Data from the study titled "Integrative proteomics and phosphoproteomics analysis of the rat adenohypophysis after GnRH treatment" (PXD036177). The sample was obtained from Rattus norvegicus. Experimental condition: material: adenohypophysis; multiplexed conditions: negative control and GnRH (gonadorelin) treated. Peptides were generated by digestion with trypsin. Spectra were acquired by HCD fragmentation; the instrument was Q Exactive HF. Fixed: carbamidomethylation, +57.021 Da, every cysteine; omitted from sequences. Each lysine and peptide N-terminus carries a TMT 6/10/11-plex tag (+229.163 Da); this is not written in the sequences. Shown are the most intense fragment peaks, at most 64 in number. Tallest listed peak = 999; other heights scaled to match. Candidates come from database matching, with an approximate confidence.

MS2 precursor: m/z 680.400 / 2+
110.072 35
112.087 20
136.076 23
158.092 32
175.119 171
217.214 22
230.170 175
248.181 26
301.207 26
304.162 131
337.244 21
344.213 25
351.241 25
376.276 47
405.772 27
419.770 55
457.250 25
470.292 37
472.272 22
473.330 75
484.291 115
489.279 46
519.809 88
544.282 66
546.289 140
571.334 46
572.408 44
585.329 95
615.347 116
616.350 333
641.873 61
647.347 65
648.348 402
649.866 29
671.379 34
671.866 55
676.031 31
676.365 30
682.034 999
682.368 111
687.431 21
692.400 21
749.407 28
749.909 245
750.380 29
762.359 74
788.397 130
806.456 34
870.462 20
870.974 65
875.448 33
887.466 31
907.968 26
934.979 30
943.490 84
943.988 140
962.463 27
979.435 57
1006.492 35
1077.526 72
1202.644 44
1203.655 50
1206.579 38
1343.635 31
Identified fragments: 376.276 -> y1 +K, 473.330 -> y2 +P, 572.408 -> y3 +V, 687.431 -> y4 +D, 344.213 -> y4^2+, 301.207 -> b1 +A, 788.397 -> b6, 887.466 -> b7 +V, 230.170 -> intact tag
Peptide call: AGTVDDVPK
ID confidence: uncertain